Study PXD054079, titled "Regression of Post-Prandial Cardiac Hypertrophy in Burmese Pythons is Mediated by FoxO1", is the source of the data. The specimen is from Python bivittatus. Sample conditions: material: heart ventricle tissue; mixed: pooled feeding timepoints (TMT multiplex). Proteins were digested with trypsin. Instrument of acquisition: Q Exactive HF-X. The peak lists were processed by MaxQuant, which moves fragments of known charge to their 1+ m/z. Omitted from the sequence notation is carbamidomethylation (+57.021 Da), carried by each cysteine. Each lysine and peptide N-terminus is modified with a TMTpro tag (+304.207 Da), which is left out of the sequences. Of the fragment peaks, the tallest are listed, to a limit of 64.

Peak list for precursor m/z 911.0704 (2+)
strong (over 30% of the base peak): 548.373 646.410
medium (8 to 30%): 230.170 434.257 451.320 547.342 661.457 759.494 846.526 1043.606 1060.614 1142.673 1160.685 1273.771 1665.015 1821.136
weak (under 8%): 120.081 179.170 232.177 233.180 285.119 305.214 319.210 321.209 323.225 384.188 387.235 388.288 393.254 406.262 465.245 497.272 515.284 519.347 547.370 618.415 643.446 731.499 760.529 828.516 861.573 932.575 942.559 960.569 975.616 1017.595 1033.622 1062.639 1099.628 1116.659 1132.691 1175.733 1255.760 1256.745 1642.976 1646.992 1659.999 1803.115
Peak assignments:
451.320  y1
548.373  y2
661.457  y3
760.529  y4
861.573  y5
975.616  y6
1062.639  y7
1175.733  y8
434.257  b1
547.342  b2
646.410  b3
759.494  b4
846.526  b5
960.569  b6
1160.685  b8
1273.771  b9
643.446  y3-18
828.516  b5-18
942.559  b6-18
1043.606  b7-18
1142.673  b8-18
1255.760  b9-18
1256.745  b9-17
406.262  a1
519.347  a2
618.415  a3
731.499  a4
932.575  a6
1132.691  a8
1821.136  precursor
305.214  tag ion
Peptide: EIVLSNTVLPK
Estimated probability: 99%
Mods: only the fixed ones; Formula: C71[13C]14H147N15[15N]4O23; Theoretical neutral mass: 1820.1268 Da; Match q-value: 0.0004; Source protein: Dynein heavy chain, cytosolic (DYNC1H1, A0A9F3QUA9); Protein positions: 3915-3925; Taxon: Python bivittatus; Residues whose order the peaks leave open: none